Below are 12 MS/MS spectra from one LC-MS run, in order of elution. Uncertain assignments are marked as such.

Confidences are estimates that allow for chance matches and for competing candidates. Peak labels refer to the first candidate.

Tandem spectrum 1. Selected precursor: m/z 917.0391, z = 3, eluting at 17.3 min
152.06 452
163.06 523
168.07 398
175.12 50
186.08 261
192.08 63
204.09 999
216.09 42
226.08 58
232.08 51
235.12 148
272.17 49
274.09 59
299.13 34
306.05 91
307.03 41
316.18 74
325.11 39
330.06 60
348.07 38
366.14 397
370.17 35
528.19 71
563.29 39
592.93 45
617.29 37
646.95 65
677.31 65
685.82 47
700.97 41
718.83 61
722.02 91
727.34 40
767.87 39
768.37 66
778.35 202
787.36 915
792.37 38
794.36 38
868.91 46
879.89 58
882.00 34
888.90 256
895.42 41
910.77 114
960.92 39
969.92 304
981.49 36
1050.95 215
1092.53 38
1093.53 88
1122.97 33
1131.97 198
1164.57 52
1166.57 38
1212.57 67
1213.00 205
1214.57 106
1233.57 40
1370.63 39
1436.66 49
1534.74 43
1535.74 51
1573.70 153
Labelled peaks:
| m/z | ion |
|---|---|
| 175.12 | y(1) |
| 563.29 | y(4) |
| 794.36 | y(6) |
| 1233.57 | y(10) |
| 617.29 | y(10)^2 |
| 235.12 | b(2) |
| 316.18 | b(3)-H2O |
| 168.07 | HexNAc-2H2O oxonium |
| 186.08 | HexNAc-H2O oxonium |
| 204.09 | HexNAc oxonium |
| 366.14 | HexHexNAc oxonium |
| 528.19 | Hex2HexNAc oxonium |
| 592.93 | Y2^3 |
| 646.95 | Y3^3 |
| 685.82 | Y0^2 |
| 700.97 | Y4^3 |
| 787.36 | Y1^2 |
| 888.90 | Y2^2 |
| 969.92 | Y3^2 |
| 1050.95 | Y4^2 |
| 1131.97 | Y5^2 |
| 1370.63 | Y0 |
| 1573.70 | Y1 |
Suggested sequence: HPVNEC(+57.02)APYQR carrying about 1378 Da of N-glycan of unsettled composition
Match confidence: probable
Precursor neutral mass: 2748.095 Da

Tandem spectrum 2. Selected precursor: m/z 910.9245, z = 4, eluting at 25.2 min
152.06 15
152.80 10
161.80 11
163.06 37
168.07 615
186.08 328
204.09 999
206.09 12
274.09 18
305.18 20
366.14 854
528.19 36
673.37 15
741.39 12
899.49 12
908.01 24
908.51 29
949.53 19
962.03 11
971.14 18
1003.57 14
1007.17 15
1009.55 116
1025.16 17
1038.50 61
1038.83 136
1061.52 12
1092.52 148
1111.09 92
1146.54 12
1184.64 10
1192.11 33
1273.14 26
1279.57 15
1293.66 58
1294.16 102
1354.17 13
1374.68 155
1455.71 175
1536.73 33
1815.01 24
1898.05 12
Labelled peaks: no assignments
Suggested sequence: not identified
Precursor neutral mass: 3639.669 Da

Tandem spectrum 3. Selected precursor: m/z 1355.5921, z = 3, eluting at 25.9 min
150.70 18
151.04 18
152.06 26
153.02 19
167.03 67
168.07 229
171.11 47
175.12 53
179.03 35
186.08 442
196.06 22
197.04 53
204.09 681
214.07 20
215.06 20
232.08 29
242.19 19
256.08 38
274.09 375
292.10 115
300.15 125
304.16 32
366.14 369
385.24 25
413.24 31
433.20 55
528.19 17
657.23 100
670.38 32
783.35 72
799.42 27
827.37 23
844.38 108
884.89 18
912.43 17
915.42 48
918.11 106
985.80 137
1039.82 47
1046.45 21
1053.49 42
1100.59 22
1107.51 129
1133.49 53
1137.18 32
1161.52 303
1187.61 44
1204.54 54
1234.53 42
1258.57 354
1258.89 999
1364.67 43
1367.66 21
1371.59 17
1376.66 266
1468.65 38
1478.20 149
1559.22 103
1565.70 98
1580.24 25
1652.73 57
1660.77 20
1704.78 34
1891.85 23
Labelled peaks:
| m/z | ion |
|---|---|
| 175.12 | y(1) |
| 304.16 | y(2) |
| 433.20 | y(3) |
| 844.38 | y(7) |
| 915.42 | y(8) |
| 1046.45 | y(9) |
| 1133.49 | y(10) |
| 1234.53 | y(11) |
| 1371.59 | y(12) |
| 1468.65 | y(13) |
| 1565.70 | y(14) |
| 783.35 | y(14)^2 |
| 1652.73 | y(15) |
| 171.11 | b(2) |
| 300.15 | b(3) |
| 413.24 | b(4) |
| 670.38 | b(6) |
| 799.42 | b(7) |
| 1100.59 | b(10) |
| 1187.61 | b(11) |
| 1161.52 | y(21)-H2O^2 |
| 385.24 | a(4) |
| 168.07 | HexNAc-2H2O oxonium |
| 186.08 | HexNAc-H2O oxonium |
| 204.09 | HexNAc oxonium |
| 274.09 | NeuAc-H2O oxonium |
| 292.10 | NeuAc oxonium |
| 366.14 | HexHexNAc oxonium |
| 528.19 | Hex2HexNAc oxonium |
| 657.23 | HexHexNAcNeuAc oxonium |
| 918.11 | Y0^3 |
| 985.80 | Y1^3 |
| 1376.66 | Y0^2 |
| 1478.20 | Y1^2 |
| 242.19 | IK internal |
Suggested sequence: IGEIKEETTVSPPHTSMAPAQDEER with O-linked sugar of composition HexNAc2Hex2NeuAc2 (+1312.455 Da); the site is not settled
Match confidence: probable
Precursor neutral mass: 4063.754 Da

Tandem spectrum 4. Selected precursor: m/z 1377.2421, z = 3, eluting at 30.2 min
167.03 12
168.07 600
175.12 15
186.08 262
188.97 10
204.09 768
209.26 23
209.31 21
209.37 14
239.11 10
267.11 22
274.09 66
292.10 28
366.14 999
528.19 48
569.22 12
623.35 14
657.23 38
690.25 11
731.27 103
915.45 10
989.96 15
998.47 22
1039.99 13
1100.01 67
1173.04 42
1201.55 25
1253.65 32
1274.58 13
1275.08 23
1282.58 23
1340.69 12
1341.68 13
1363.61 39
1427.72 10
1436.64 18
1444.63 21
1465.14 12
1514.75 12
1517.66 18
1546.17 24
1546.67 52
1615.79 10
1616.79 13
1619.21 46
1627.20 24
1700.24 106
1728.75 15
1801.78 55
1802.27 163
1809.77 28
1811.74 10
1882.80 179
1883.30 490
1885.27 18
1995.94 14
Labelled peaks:
| m/z | ion |
|---|---|
| 175.12 | y(1) |
| 623.35 | y(5) |
| 915.45 | y(7) |
| 1253.65 | y(10) |
| 1340.69 | y(11) |
| 1427.72 | y(12) |
| 1514.75 | y(13) |
| 1615.79 | y(14) |
| 267.11 | b(2) |
| 239.11 | a(2) |
| 168.07 | HexNAc-2H2O oxonium |
| 186.08 | HexNAc-H2O oxonium |
| 204.09 | HexNAc oxonium |
| 366.14 | HexHexNAc oxonium |
| 528.19 | Hex2HexNAc oxonium |
| 998.47 | Y0^2 |
| 1100.01 | Y1^2 |
| 1173.04 | Y1+Fuc^2 |
| 1201.55 | Y2^2 |
| 1274.58 | Y2+Fuc^2 |
| 1282.58 | Y3^2 |
| 1363.61 | Y4^2 |
| 1444.63 | Y5^2 |
| 1995.94 | Y0 |
| 1275.08 | Y2+Fuc^2 M+1 |
| 1341.68 | y(11) M+1 |
| 1616.79 | y(14) M+1 |
Suggested sequence: HENTSSSPIQYEFSLTR plus an N-glycan near 2134 Da; its composition is open
Match confidence: probable
Precursor neutral mass: 4128.704 Da

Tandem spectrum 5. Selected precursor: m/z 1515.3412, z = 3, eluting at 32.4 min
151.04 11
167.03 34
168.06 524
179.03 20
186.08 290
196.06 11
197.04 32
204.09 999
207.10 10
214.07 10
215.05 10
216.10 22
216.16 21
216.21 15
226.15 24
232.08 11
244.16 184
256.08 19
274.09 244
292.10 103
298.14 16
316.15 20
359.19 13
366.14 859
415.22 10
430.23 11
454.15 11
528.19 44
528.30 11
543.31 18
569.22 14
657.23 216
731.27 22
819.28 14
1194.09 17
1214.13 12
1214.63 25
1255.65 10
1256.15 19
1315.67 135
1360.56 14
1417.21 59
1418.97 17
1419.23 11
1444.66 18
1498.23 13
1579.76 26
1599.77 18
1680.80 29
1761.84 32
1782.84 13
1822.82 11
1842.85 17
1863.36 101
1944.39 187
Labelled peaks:
| m/z | ion |
|---|---|
| 244.16 | y(2) |
| 359.19 | y(3) |
| 430.23 | y(4) |
| 543.31 | y(5) |
| 316.15 | b(3) |
| 528.30 | b(5) |
| 226.15 | y(2)-H2O |
| 298.14 | b(3)-H2O |
| 168.06 | HexNAc-2H2O oxonium |
| 186.08 | HexNAc-H2O oxonium |
| 204.09 | HexNAc oxonium |
| 274.09 | NeuAc-H2O oxonium |
| 292.10 | NeuAc oxonium |
| 366.14 | HexHexNAc oxonium |
| 528.19 | Hex2HexNAc oxonium |
| 657.23 | HexHexNAcNeuAc oxonium |
| 1214.13 | Y0^2 |
| 1315.67 | Y1^2 |
| 1417.21 | Y2^2 |
| 1498.23 | Y3^2 |
| 415.22 | DSLV internal |
| 1214.63 | Y0^2 M+1 |
Suggested sequence: LDSLVAQQLQSKN(+2116.76)EC(+57.02)GILADPK
Match confidence: probable
Precursor neutral mass: 4543.002 Da
Order not fixed by the main ion series: L1-S3, L4-V5, A6-I17, P21-K22

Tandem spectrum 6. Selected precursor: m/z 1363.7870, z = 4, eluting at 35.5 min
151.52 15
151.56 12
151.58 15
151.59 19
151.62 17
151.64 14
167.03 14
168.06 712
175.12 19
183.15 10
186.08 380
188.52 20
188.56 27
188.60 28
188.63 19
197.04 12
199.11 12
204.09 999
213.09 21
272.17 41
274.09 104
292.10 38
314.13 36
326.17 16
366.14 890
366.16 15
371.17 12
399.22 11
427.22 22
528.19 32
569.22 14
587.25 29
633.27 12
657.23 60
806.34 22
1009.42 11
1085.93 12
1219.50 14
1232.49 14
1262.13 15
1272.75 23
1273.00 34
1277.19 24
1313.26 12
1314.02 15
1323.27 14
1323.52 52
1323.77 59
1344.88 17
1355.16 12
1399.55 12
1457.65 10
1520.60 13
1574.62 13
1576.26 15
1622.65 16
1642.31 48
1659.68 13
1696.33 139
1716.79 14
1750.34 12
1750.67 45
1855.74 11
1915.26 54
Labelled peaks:
| m/z | ion |
|---|---|
| 175.12 | y(1) |
| 1520.60 | y(23)^2 |
| 199.11 | b(2) |
| 314.13 | b(3) |
| 427.22 | b(4) |
| 587.25 | b(5) |
| 1219.50 | b(10) |
| 1659.68 | b(13) |
| 399.22 | a(4) |
| 168.06 | HexNAc-2H2O oxonium |
| 186.08 | HexNAc-H2O oxonium |
| 204.09 | HexNAc oxonium |
| 366.14 | HexHexNAc oxonium |
| 528.19 | Hex2HexNAc oxonium |
| 1277.19 | Y1^3 |
| 1344.88 | Y2^3 |
| 1915.26 | Y1^2 |
| 213.09 | PD internal |
| 326.17 | PDL internal |
| 371.17 | LC(+57.02)P internal |
| 633.27 | PIFC(+57.02)D internal |
Suggested sequence: TPDLC(+57.02)PIFC(+57.02)DYYNPPHEC(+57.02)EWHYEPC(+57.02)GNR with an N-glycan of about 1826 Da, composition not settled
Match confidence: probable
Precursor neutral mass: 5451.119 Da

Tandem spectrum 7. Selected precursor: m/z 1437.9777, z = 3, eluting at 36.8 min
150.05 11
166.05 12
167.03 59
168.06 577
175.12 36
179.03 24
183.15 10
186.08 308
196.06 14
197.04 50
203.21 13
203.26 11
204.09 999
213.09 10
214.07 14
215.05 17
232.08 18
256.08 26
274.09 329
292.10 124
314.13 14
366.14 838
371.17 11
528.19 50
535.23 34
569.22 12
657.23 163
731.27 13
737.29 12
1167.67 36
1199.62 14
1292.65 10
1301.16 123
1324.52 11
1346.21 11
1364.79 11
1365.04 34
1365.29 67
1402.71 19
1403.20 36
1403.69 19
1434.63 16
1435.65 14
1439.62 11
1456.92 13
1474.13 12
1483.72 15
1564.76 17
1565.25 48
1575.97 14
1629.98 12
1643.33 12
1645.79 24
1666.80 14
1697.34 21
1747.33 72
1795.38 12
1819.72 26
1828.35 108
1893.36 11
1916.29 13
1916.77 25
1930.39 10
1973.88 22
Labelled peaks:
| m/z | ion |
|---|---|
| 175.12 | y(1) |
| 535.23 | y(4) |
| 737.29 | y(6) |
| 1167.67 | b(10) |
| 168.06 | HexNAc-2H2O oxonium |
| 186.08 | HexNAc-H2O oxonium |
| 204.09 | HexNAc oxonium |
| 274.09 | NeuAc-H2O oxonium |
| 292.10 | NeuAc oxonium |
| 366.14 | HexHexNAc oxonium |
| 528.19 | Hex2HexNAc oxonium |
| 657.23 | HexHexNAcNeuAc oxonium |
| 1199.62 | Y0^2 |
| 1301.16 | Y1^2 |
| 1402.71 | Y2^2 |
| 1483.72 | Y3^2 |
| 1564.76 | Y4^2 |
| 1645.79 | Y5^2 |
| 371.17 | NQQ internal |
Suggested sequence: KIESINQQLLPLGN(+1913.68)ISDNMDR
Match confidence: probable
Precursor neutral mass: 4310.911 Da
Order not fixed by the main ion series: K1-L10, P11-I15, S16-D17, N18-D20

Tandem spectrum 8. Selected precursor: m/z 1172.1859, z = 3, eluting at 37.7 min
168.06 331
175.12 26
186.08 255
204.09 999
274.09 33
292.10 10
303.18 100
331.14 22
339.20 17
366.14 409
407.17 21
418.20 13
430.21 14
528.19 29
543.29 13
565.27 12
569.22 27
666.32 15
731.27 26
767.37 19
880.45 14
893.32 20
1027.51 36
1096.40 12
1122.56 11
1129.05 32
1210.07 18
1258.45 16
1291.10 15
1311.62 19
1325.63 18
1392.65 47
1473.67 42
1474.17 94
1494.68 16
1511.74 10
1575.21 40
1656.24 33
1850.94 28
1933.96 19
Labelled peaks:
| m/z | ion |
|---|---|
| 175.12 | y(1) |
| 303.18 | y(3) |
| 418.20 | y(4) |
| 565.27 | y(5) |
| 666.32 | y(6) |
| 767.37 | y(7) |
| 880.45 | y(8) |
| 1122.56 | y(11) |
| 331.14 | b(3) |
| 430.21 | b(4) |
| 543.29 | b(5) |
| 168.06 | HexNAc-2H2O oxonium |
| 186.08 | HexNAc-H2O oxonium |
| 204.09 | HexNAc oxonium |
| 366.14 | HexHexNAc oxonium |
| 528.19 | Hex2HexNAc oxonium |
| 1027.51 | Y1^2 |
| 1129.05 | Y2^2 |
| 1210.07 | Y3^2 |
| 1291.10 | Y4^2 |
| 1850.94 | Y0 |
Suggested sequence: GLC(+57.02)VLSVGANLTTFDGAR carrying about 1664 Da of N-glycan of unsettled composition
Match confidence: probable
Precursor neutral mass: 3513.536 Da

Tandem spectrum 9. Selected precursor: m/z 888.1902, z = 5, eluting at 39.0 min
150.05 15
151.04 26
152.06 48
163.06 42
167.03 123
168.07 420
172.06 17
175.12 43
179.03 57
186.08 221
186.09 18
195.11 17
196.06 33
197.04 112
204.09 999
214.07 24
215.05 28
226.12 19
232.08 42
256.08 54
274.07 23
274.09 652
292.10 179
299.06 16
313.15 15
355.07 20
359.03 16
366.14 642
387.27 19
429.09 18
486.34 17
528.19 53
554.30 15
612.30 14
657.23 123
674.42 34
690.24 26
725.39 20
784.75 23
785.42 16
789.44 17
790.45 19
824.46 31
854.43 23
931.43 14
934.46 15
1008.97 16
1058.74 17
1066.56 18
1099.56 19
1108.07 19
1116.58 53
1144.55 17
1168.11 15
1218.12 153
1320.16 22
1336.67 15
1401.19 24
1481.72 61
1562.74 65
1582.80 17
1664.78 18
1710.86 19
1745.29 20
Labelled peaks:
| m/z | ion |
|---|---|
| 175.12 | y(1) |
| 387.27 | y(3) |
| 486.34 | y(4) |
| 674.42 | y(6) |
| 789.44 | y(7) |
| 612.30 | b(6) |
| 725.39 | b(7) |
| 168.07 | HexNAc-2H2O oxonium |
| 186.08 | HexNAc-H2O oxonium |
| 204.09 | HexNAc oxonium |
| 274.09 | NeuAc-H2O oxonium |
| 292.10 | NeuAc oxonium |
| 366.14 | HexHexNAc oxonium |
| 528.19 | Hex2HexNAc oxonium |
| 657.23 | HexHexNAcNeuAc oxonium |
| 1116.58 | Y0^2 |
| 1218.12 | Y1^2 |
| 1481.72 | Y4^2 |
| 1562.74 | Y5^2 |
| 313.15 | PTN internal |
| 554.30 | PTNLQ internal |
Suggested sequence: LDAPTNLQFVN(+2204.77)ETDSTVLVR
Match confidence: probable
Precursor neutral mass: 4435.915 Da
Order not fixed by the main ion series: L1-N6, Q8-T13, S15-T16, L18-V19

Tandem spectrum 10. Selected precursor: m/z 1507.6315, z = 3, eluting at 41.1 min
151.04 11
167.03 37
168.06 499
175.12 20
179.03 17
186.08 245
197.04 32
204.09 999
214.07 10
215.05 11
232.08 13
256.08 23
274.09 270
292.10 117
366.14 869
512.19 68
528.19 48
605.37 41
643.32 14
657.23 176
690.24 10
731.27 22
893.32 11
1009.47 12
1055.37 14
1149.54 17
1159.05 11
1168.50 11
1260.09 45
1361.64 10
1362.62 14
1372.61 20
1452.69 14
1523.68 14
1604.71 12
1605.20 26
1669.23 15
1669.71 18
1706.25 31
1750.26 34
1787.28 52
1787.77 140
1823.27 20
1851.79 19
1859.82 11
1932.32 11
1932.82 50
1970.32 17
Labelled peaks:
| m/z | ion |
|---|---|
| 175.12 | y(1) |
| 605.37 | y(5) |
| 1009.47 | y(8) |
| 1372.61 | y(11) |
| 168.06 | HexNAc-2H2O oxonium |
| 186.08 | HexNAc-H2O oxonium |
| 204.09 | HexNAc oxonium |
| 274.09 | NeuAc-H2O oxonium |
| 292.10 | NeuAc oxonium |
| 366.14 | HexHexNAc oxonium |
| 528.19 | Hex2HexNAc oxonium |
| 657.23 | HexHexNAcNeuAc oxonium |
| 1260.09 | Y1^2 |
| 1361.64 | Y2^2 |
| 1523.68 | Y4^2 |
| 1604.71 | Y5^2 |
| 1605.20 | Y5^2 M+1 |
Suggested sequence: LGSYPVGGNVSFEC(+57.02)EDGFILR plus an N-glycan near 2205 Da; its composition is open
Match confidence: probable
Precursor neutral mass: 4519.873 Da

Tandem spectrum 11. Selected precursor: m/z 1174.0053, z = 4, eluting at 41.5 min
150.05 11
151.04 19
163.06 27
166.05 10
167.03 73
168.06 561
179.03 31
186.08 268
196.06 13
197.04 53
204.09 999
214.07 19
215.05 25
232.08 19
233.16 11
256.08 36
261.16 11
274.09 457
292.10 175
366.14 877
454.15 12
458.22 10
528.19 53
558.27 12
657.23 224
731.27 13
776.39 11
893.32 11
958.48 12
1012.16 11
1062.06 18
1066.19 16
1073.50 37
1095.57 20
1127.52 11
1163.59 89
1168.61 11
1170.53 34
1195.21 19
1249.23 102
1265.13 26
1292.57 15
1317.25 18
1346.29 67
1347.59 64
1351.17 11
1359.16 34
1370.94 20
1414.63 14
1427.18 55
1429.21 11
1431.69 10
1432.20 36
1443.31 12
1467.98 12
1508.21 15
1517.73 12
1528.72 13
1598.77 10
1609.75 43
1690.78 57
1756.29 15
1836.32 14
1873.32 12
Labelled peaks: no assignments
Suggested sequence: no reliable match
Precursor neutral mass: 4691.992 Da

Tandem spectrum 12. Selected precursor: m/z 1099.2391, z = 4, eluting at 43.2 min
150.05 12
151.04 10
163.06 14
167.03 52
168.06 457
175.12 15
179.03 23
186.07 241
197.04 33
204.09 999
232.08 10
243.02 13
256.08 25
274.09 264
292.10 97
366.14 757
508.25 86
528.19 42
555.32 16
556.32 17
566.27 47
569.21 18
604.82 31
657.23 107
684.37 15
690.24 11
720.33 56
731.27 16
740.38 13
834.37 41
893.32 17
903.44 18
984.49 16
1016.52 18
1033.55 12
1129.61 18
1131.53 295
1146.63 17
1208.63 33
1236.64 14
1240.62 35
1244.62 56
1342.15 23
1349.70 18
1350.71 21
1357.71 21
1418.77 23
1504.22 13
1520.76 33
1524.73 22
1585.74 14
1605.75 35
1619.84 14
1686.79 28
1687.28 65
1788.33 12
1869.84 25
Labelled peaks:
| m/z | ion |
|---|---|
| 175.12 | y(1) |
| 508.25 | y(4) |
| 720.33 | y(6) |
| 834.37 | y(7) |
| 1131.53 | y(10) |
| 566.27 | y(10)^2 |
| 1244.62 | y(11) |
| 1357.71 | y(12) |
| 1520.76 | y(13) |
| 1619.84 | y(14) |
| 1033.55 | b(9) |
| 1146.63 | b(10) |
| 740.38 | b(7)-NH3 |
| 903.44 | b(8)-NH3 |
| 1016.52 | b(9)-NH3 |
| 1129.61 | b(10)-NH3 |
| 168.06 | HexNAc-2H2O oxonium |
| 186.07 | HexNAc-H2O oxonium |
| 204.09 | HexNAc oxonium |
| 274.09 | NeuAc-H2O oxonium |
| 292.10 | NeuAc oxonium |
| 366.14 | HexHexNAc oxonium |
| 528.19 | Hex2HexNAc oxonium |
| 657.23 | HexHexNAcNeuAc oxonium |
| 1240.62 | Y1^2 |
| 1342.15 | Y2^2 |
| 1504.22 | Y4^2 |
Suggested sequence: LLN(+2116.76)TTDVYLLPSLNPDGFER
Match confidence: probable
Precursor neutral mass: 4392.927 Da
Order not fixed by the main ion series: L1-D6, P11-L13, P15-D16, G17-E19

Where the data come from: Proteolytic enzyme: trypsin. Tandem mass spectra were obtained by HCD.